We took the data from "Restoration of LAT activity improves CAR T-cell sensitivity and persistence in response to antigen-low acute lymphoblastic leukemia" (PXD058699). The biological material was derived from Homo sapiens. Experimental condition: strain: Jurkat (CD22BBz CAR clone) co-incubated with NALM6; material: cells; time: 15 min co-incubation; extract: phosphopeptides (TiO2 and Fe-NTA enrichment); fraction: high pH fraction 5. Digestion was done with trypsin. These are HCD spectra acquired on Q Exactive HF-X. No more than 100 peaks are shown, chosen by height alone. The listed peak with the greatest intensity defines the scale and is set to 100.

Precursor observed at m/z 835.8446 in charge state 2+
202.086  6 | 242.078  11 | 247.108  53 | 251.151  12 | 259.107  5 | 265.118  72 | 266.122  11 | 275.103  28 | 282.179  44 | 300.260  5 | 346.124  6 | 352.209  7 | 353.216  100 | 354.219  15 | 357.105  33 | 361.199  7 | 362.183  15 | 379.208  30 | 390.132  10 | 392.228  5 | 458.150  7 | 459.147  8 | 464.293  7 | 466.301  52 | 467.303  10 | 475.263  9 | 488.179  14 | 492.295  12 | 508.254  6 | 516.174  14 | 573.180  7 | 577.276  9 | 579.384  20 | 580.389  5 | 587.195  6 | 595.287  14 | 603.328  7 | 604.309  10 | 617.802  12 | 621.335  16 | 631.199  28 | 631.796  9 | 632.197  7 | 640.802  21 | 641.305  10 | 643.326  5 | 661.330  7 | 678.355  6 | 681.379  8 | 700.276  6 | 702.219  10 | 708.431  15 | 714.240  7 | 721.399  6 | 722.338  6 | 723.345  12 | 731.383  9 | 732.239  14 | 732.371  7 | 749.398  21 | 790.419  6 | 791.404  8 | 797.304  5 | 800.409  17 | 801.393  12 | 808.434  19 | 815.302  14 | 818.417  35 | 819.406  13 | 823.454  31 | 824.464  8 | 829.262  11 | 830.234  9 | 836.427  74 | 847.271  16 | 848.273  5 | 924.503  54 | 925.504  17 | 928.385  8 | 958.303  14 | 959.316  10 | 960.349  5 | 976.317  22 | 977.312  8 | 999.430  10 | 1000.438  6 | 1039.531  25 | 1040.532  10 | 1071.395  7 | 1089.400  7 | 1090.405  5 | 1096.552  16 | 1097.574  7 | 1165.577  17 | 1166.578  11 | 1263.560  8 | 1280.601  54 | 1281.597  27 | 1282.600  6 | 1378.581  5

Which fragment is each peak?
265.118 [a2+], 266.122 [a2+ isotope], 275.103 [b2-H2O+], 282.179 [y2+], 346.124 [internal-TDE], 353.216 [y3+], 354.219 [y3+ isotope], 390.132 [b3-H2O+], 466.301 [y4+], 467.303 [y4+ isotope], 579.384 [y5+], 580.389 [y5+ isotope], 640.802 [y12-H3PO4++], 641.305 [y12-H3PO4++ isotope], 708.431 [y6+], 722.338 [y13-H3PO4++], 823.454 [y7+], 824.464 [y7+ isotope], 924.503 [y8+], 925.504 [y8+ isotope], 1039.531 [y9+], 1040.532 [y9+ isotope], 1096.552 [y10+], 1165.577 [y11-H3PO4+], 1166.578 [y11-H3PO4+ isotope], 1263.560 [y11+], 1280.601 [y12-H3PO4+], 1281.597 [y12-H3PO4+ isotope], 1282.600 [y12-H3PO4+ 2nd isotope], 1378.581 [y12+]

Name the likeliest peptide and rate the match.
EYDS[Phospho]GDTDEIIAMK[Label:2H(4)]
Conf.: 0.99

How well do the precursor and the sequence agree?
Using the theoretical m/z of 835.8439, one obtains an error of +0.9 ppm.

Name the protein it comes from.
Nucleolar protein 8 (NOL8, Q76FK4), residues 375 to 388.

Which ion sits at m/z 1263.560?
mz=1263.560; ion=y11+; description=the last 11 residues (SGDTDEIIAMK), charge 1+

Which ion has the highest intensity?
m/z 353.216 corresponds to y3+, i.e. the last 3 residues (AMK), charge 1+.